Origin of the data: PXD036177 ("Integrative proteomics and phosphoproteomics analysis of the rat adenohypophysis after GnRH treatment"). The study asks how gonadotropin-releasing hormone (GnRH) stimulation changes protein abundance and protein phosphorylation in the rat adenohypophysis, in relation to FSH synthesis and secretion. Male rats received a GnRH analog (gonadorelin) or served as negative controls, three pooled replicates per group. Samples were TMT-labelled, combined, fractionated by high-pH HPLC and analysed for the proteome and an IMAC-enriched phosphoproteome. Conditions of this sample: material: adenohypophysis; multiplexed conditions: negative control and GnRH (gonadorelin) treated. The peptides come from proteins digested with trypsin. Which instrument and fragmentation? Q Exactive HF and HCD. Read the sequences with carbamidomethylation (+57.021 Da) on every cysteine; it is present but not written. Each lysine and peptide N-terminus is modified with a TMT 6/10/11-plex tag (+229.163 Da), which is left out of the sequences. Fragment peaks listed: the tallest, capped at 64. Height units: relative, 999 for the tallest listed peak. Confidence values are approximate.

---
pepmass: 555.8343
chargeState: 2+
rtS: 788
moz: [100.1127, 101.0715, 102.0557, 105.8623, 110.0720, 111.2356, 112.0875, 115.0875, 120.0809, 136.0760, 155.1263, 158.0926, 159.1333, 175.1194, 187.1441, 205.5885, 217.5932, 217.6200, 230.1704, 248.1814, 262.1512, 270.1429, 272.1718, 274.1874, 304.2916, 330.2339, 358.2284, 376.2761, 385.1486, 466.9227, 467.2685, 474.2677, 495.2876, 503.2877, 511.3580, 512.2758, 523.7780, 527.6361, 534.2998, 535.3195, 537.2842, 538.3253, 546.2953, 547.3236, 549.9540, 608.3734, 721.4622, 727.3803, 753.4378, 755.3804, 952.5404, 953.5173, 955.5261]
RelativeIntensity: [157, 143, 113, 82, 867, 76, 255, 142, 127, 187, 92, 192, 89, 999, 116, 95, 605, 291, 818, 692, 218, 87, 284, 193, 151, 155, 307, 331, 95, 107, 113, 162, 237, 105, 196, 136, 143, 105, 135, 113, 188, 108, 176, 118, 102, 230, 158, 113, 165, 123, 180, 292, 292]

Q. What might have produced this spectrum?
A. QHLLQSR
Certainty: confident, 98%

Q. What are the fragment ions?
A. [(175.1194, "y1"), (110.0720, "immonium H"), (230.1704, "cleaved tag"), (358.2284, "b1"), (112.0875, "immonium R-NH3"), (495.2876, "b2"), (608.3734, "b3"), (262.1512, "y2"), (158.0926, "y1-NH3"), (753.4378, "y6"), (721.4622, "b4"), (330.2339, "a1"), (101.0715, "immonium Q"), (547.3236, "prec-NH3²⁺")]

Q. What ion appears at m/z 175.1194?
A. The ion observed at m/z 175.1194 is y1. It represents the last residue (R), charge 1+.

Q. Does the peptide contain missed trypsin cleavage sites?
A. Zero missed sites.

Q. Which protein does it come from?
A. tRNA (32-2'-O)-methyltransferase regulator THADA (Thada, A0ABK0L617), residues 1094 to 1100 (other genes whose proteins hold it: 1).

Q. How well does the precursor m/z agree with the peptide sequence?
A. Using the theoretical m/z of 555.8327, one obtains an error of +2.9 ppm.